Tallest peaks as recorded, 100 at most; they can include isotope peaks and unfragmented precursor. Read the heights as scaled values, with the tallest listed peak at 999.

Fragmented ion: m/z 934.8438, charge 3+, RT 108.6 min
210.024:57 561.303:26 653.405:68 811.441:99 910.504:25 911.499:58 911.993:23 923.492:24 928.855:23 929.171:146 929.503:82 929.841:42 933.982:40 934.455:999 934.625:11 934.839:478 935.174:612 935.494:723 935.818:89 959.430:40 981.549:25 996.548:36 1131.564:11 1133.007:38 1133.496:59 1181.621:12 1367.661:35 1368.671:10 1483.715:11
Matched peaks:
prec+++ iso1: 935.174
prec+++: 934.839
prec-NH3+++: 929.171
y_7+: 811.441
prec-NH3+++ iso1: 929.503
b_6+: 653.405
b_19++: 911.499
prec-NH3+++ iso2: 929.841
b_21++: 996.548
y_5+: 561.303
y_9+: 981.549
y_8+: 910.504
b_19++ iso1: 911.993
prec-H2O+++: 928.855
y_11+: 1181.621
Best candidate: RSAKPIPVIAGTGANSTAEAVHLTQNAK
Probability: 0.60
Alternative assignments: none of these (0.40)

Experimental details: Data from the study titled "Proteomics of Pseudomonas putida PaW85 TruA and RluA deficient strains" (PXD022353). The specimen is from Pseudomonas putida KT2440. Protease used: trypsin. The mass spectrometer was LTQ Orbitrap XL.